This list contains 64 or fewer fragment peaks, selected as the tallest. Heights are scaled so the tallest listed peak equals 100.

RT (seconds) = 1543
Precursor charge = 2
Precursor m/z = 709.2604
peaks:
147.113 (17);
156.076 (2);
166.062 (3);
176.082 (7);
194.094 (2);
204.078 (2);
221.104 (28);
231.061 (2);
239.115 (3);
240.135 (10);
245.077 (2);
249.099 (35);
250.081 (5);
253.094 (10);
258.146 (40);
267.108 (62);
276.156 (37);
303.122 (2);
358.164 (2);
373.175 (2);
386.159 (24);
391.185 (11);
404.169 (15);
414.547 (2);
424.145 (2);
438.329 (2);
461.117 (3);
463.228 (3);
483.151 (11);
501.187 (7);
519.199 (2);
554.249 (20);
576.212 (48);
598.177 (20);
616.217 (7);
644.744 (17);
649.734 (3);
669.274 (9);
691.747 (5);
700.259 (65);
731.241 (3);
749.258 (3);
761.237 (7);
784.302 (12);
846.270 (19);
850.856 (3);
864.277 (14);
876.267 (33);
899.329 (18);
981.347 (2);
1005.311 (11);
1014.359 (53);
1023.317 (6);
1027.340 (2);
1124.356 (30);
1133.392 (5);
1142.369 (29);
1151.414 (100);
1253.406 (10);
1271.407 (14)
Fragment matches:
147.113: y1
231.061: DD internal
239.115: a2
245.077: DE internal
249.099: b2-H2O
253.094: HD internal
258.146: y2-H2O
267.108: b2
276.156: y2
373.175: y3-H2O
386.159: b3-H2O
391.185: y3
404.169: b3
461.117: DDDD internal
483.151: HDDD internal
501.187: b4-H2O
519.199: b4
554.249: y4
576.212: y9(2+)
616.217: b5-H2O
644.744: y10(2+)
669.274: y5
700.259: precursor-H2O(2+)
731.241: b6-H2O
749.258: b6
784.302: y6
846.270: b7-H2O
864.277: b7
899.329: y7
1014.359: y8
1027.340: b8
1124.356: b9-H2O
1133.392: y9-H2O
1142.369: b9
1151.414: y9
1253.406: b10-H2O
1271.407: b10
First choice: EHHDDDDYDEK, 99%
Modified residues: none
Cleavages seen: 10 of 10
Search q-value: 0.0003

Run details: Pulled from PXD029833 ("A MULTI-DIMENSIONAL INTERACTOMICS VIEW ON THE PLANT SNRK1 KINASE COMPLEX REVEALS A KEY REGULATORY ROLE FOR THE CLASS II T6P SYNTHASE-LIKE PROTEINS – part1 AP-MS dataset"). Organism of origin: Arabidopsis thaliana. Digestion protease: trypsin.